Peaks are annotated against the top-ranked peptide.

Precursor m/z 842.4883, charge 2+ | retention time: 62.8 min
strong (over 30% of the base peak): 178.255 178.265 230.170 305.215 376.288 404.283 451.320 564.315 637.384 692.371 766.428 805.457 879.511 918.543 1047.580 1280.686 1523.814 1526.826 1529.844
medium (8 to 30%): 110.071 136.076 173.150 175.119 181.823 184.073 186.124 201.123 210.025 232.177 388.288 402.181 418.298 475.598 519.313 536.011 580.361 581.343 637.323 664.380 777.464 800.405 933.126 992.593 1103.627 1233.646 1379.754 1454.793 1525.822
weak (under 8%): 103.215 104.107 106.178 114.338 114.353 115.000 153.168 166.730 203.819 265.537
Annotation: y1 = 451.320 | y2 = 580.361 | y3 = 637.384 | y4 = 766.428 | y5 = 879.511 | y6 = 992.593 | y8 = 1280.686 | b1 = 404.283 | b2 = 564.315 | b3 = 692.371 | b4 = 805.457 | b5 = 918.543 | b6 = 1047.580 | b8 = 1233.646 | y7-NH3 = 1103.627 | a1 = 376.288 | a3 = 664.380 | a4 = 777.464 | internal C(+57.02)QI = 402.181 | whole tag = 305.215
Best match: (+304.21)-VC(+57.02)QILEGEK(+304.21)
ID confidence: almost certain
PTMs: a TMTpro tag on the N-terminus, carbamidomethylation on C2 and a TMTpro tag on K9 | Chemical formula: C61[13C]14H128N14[15N]4O22S | Theoretical neutral mass: 1682.9522 Da | Precursor mass error: +5.8 ppm | Share of listed intensity explained: 58% | Bonds covered: 8 of 8 | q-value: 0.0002 | Residues the ladder does not order: none

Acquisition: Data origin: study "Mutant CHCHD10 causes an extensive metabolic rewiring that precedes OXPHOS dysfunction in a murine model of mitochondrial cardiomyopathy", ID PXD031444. In terms of species, the sample is from Mus musculus. Conditions of this sample: material: heart. Enzyme used for proteolysis: trypsin. Fragmentation: HCD; instrument: Orbitrap Fusion Lumos.